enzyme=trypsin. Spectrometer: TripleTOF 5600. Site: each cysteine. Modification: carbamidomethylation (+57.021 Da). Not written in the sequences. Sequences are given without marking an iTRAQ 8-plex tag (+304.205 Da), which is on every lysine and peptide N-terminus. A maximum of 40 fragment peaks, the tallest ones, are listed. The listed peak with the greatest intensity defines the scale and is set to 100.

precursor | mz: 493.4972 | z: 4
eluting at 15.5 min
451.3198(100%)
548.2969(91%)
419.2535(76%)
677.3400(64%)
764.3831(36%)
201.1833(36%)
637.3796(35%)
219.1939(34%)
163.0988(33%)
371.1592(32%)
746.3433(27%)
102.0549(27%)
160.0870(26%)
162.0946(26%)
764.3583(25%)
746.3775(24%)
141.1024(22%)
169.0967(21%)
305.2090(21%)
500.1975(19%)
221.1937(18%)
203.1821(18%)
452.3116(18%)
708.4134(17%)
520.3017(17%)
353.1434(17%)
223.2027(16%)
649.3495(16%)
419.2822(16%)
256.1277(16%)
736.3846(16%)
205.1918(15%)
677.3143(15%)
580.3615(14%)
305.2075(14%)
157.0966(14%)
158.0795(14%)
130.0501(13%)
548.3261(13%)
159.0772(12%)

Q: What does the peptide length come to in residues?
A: It contains 13 residues.

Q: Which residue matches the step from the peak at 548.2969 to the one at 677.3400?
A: A residue mass of 129.0426, that of glutamate (E), matches the observed gap of 129.0431.

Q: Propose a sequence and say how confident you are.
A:
* NEESPASDEAGEK [confident, 99%]

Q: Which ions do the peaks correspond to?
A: 451.32 y1; 548.30 b2; 419.25 b1; 677.34 b3; 764.38 b4; 637.38 y3; 102.05 imm E; 141.10 int. PA-CO; 169.10 int. PA; 500.20 int. PASDE; 708.41 y4; 520.30 a2; 649.35 a3; 256.13 int. SPA; 580.36 y2; 159.08 int. AS